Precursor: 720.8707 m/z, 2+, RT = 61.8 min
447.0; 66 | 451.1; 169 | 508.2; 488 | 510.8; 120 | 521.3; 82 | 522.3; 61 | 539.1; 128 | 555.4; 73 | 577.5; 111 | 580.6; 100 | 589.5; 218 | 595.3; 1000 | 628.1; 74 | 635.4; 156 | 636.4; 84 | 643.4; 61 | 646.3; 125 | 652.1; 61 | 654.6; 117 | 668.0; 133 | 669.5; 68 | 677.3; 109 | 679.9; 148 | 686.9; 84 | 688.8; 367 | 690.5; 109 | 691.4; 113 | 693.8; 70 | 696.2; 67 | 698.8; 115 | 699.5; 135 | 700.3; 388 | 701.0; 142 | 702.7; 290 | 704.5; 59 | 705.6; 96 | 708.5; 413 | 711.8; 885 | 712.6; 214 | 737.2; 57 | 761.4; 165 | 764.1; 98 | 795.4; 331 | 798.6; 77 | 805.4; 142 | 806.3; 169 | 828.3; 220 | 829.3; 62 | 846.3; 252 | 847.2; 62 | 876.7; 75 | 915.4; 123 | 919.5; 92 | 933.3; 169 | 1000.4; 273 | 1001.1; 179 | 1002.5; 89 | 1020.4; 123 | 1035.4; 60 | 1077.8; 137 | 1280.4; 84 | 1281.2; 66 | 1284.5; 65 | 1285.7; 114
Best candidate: M[Oxidation]DTGPQSLSGK[TMTpro]
Reliability: firm
PTMs: oxidation on M1 and a TMTpro tag on K11
Calculated mass: 1439.7251 Da
Precursor mass error: +1.2 ppm
Cleavages seen: 7 of 10
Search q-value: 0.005
Measured neutral mass: 1439.727 Da
Peaks accounted for: y3 (595.3) | precursor-H2O²⁺ (711.8) | y2 (508.2) | y4 (708.5) | y5 (795.4) | b8 (846.3) | b8-H2O (828.3) | y1 (451.1) | b9 (933.3) | y8 (1077.8) | b6 (646.3) | y7 (1020.4) | b9-H2O (915.4) | y7²⁺ (510.8) | y4-NH3 (691.4) | y4-H2O (690.5) | y7-H2O (1002.5) | b6-H2O (628.1) | b8 isotope (847.2)

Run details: Source species: Mus musculus. Sample conditions: strain: E14 embryonic stem cells, DPY30-mAID; material: cells; extract: immunoprecipitate; mixed conditions: vehicle (DMSO) 0 h and auxin 8 h; anti-RNA polymerase II and IgG control pull-downs. Digest: trypsin. Data were collected with CID fragmentation on Orbitrap Fusion Lumos. Fragment tolerance: 0.5 m/z.